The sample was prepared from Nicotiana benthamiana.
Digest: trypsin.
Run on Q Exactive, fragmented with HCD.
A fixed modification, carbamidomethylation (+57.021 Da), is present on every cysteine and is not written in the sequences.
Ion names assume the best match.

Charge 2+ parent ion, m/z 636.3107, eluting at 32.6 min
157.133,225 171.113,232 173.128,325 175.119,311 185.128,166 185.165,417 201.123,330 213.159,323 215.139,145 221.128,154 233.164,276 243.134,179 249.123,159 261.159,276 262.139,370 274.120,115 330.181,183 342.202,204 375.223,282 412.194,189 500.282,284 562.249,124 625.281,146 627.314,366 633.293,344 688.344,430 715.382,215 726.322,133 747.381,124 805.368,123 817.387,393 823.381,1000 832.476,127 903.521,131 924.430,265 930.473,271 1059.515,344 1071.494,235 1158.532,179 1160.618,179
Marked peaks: 262.139: y2, 625.281: y5, 726.322: y6, 823.381: y7, 412.194: y7++, 924.430: y8, 1071.494: y9, 1158.532: y10, 201.123: b2, 805.368: y7-H2O, 330.181: b3-H2O, 173.128: a2, 562.249: int(PTFTD)
Call: LSFTPTFTDDK (confidence 99%)
Theoretical neutral mass: 1270.6081 Da; Precursor mass error: -1.0 ppm; Cleavages seen: 7 of 10; Neutral mass: 1270.607 Da; Order not fixed by the main ion series: F7-D9, D10-K11